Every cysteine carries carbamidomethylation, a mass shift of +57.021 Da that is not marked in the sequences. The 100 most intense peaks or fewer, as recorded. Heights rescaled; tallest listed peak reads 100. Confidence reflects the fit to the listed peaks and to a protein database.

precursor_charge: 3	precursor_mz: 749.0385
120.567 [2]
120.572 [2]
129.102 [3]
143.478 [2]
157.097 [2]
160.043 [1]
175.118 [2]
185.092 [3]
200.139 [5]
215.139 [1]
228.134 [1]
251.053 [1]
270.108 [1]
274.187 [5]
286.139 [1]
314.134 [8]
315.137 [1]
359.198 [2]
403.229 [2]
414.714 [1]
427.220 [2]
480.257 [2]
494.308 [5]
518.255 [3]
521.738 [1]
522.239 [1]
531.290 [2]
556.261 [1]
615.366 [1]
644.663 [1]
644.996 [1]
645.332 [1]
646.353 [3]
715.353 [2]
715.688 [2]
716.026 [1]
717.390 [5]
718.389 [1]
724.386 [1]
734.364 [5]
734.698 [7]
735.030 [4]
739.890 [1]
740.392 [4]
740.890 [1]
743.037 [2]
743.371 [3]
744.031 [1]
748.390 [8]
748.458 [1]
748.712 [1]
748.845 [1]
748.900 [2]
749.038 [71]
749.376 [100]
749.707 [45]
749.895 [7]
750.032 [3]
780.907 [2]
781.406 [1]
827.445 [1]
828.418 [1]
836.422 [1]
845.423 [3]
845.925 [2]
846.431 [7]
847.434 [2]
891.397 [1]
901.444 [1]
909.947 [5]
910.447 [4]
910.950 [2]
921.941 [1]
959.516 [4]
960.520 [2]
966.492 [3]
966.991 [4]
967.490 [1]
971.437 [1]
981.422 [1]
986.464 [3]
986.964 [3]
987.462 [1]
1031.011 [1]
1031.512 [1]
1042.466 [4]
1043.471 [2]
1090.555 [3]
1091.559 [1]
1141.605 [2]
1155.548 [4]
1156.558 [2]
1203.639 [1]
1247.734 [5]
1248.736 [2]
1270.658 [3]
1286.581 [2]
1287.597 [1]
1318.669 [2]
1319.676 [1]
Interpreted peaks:
175.118	y1 +R
274.187	y2 +V
403.229	y3 +E
518.255	y4 +D
646.353	y5 +K
717.390	y6 +A
359.198	y6++
846.431	y7 +E
959.516	y8 +L
480.257	y8++
1090.555	y9 +M
1203.639	y10 +I
1318.669	y11 +D
780.907	y13++ +NK
845.423	y14++ +E
909.947	y15++ +E
966.492	y16++ +L
644.663	y16+++
1031.011	y17++ +E
185.092	b2 +[+26.0157]-TG
314.134	b3 +E
427.220	b4 +L
556.261	b5 +E
1042.466	b9
521.738	b9++
1155.548	b10 +I
1286.581	b11 +M
921.941	b16++
986.464	b17++ +E
828.418	y7-H2O
414.714	y7-H2O++
836.422	y14-H2O++
157.097	a2
286.139	a3
743.037	parent-H2O+++
749.038	parent+++
200.139	AK internal
315.137	b3 isotope
522.239	b9++ isotope
644.996	y16+++ isotope
645.332	y16+++ 2nd isotope
718.389	y6 isotope
743.371	parent-H2O+++ isotope
749.376	parent+++ isotope
749.707	parent+++ 2nd isotope
781.406	y13++ isotope
845.925	y14++ isotope
847.434	y7 isotope
910.447	y15++ isotope
910.950	y15++ 2nd isotope
960.520	y8 isotope
966.991	y16++ isotope
967.490	y16++ 2nd isotope
986.964	b17++ isotope
987.462	b17++ 2nd isotope
1031.512	y17++ isotope
1043.471	b9 isotope
1091.559	y9 isotope
1156.558	b10 isotope
1319.676	y11 isotope
Best hit: [+26.0157]-TGELEENKDIMLEAKDEVR
Posterior probability: 0.65
Observed mass: 2244.094 Da

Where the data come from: Source species: Caenorhabditis elegans. Enzymatic digestion was performed using trypsin. Tandem mass spectra were obtained on Orbitrap Ascend.